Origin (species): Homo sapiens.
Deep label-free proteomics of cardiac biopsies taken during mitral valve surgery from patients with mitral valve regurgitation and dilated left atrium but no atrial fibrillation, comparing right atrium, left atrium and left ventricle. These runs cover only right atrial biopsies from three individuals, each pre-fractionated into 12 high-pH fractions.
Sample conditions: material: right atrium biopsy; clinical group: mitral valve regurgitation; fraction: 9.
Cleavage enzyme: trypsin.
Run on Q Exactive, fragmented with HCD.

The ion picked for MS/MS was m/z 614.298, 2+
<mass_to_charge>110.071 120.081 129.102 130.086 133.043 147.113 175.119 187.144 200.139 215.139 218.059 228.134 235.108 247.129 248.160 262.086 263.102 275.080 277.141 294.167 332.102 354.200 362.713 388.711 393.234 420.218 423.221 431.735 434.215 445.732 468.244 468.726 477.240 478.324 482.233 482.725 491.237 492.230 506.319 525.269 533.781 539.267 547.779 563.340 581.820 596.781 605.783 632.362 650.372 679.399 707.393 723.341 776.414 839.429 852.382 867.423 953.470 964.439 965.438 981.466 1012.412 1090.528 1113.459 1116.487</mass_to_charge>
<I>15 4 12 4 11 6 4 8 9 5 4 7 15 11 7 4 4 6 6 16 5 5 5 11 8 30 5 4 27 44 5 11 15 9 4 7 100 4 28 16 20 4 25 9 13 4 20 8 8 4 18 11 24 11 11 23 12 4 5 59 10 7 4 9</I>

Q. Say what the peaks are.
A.
immonium H: 110.07
immonium C(cam): 133.04
int. NL-28: 200.14
int. GC[+57.0215]: 218.06
int. NL: 228.13
y2: 247.13
int. C[+57.0215]N: 275.08
b2-17: 277.14
b2: 294.17
int. GC[+57.0215]N: 332.10
b7^2: 354.20
b3: 393.23
b8^2: 434.22
a4: 478.32
b9-18^2: 482.23
b9-17^2: 482.73
b9^2: 491.24
b4: 506.32
b10-17^2: 539.27
b10^2: 547.78
b5: 563.34
prec-17^2: 605.78
b6-18: 632.36
b6: 650.37
a7: 679.40
b7: 707.39
a8: 839.43
b8: 867.42
a9: 953.47
b9-17: 964.44
b9: 981.47
y10: 1090.53

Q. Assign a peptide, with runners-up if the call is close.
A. HRVIGSGC[+57.0215]NLD
Match confidence: near certain, 99%